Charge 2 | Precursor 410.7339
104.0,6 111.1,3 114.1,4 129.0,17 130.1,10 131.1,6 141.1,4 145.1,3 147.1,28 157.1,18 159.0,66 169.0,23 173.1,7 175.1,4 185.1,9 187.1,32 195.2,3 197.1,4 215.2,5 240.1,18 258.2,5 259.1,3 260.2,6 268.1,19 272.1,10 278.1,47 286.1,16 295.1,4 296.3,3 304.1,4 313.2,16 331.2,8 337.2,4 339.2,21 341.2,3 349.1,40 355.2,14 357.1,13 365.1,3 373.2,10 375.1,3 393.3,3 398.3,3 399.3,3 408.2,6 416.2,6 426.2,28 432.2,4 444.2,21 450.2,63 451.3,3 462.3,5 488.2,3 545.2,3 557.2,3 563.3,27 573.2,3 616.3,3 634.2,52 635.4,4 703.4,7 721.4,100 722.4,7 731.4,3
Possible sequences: {"VSAITAMK": "firm, 99%"}
Modifications: none
Calculated monoisotopic mass: 819.4524 Da
Precursor mass error: +1.0 ppm
Intensity explained: 63%
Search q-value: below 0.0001
Order taken from the database: none
Peak identities:
m/z 104.0: M immonium
m/z 129.0: y1-H2O
m/z 147.1: y1
m/z 159.0: a2
m/z 169.0: b2-H2O
m/z 187.1: b2
m/z 240.1: b3-H2O
m/z 258.2: b3
m/z 260.2: y2-H2O
m/z 278.1: y2
m/z 349.1: y3
m/z 432.2: y4-H2O
m/z 450.2: y4
m/z 451.3: y4 isotope
m/z 545.2: y5-H2O
m/z 563.3: y5
m/z 616.3: y6-H2O
m/z 634.2: y6
m/z 635.4: y6 isotope
m/z 703.4: y7-H2O
m/z 721.4: y7
m/z 722.4: y7 isotope

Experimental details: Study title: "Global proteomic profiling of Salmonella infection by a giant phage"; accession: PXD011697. Species of origin: Salmonella phage SPN3US. Experimental condition: material: cells; medium: M9CA medium with glucose. For digestion, trypsin was used. Spectra from Orbitrap Fusion Lumos. Expect fragment mass errors of up to 0.5 m/z.